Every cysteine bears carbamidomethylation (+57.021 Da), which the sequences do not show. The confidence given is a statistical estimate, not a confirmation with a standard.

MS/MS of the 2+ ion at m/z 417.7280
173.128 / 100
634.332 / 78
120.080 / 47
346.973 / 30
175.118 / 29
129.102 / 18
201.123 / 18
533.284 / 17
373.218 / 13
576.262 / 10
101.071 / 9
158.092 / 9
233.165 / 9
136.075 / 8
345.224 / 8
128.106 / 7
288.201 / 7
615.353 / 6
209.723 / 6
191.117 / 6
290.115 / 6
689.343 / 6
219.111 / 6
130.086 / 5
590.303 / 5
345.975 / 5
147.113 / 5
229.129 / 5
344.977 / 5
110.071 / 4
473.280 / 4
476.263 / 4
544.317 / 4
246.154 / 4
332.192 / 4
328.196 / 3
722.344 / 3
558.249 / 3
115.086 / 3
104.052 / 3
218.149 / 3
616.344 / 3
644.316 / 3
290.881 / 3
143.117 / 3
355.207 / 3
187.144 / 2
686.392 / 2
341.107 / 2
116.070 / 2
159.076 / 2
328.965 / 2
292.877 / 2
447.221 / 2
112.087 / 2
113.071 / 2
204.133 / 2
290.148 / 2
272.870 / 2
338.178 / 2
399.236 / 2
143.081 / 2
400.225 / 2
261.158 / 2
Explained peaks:
m/z 104.05: Imm-M
m/z 112.09: Imm-R-NH3
m/z 158.09: y1-NH3
m/z 159.08: TG internal
m/z 173.13: a2
m/z 175.12: y1
m/z 201.12: b2
m/z 229.13: y2-NH3
m/z 246.15: y2
m/z 290.12: TGM internal
m/z 328.20: y3-NH3
m/z 345.22: y3
m/z 476.26: y4
m/z 533.28: y5
m/z 634.33: y6
Best hit: TVTGMVAR (prob. 0.99)
PTMs: none
Elemental formula: C34H63N11O11S
Calculated monoisotopic mass: 833.4429 Da
Mass error: -1.8 ppm
Explained intensity: 50%
Cleavages seen: 6 of 7
Observed mass: 833.441 Da

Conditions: The proteins underwent trypsin digestion. Spectrometer: Q Exactive HF-X.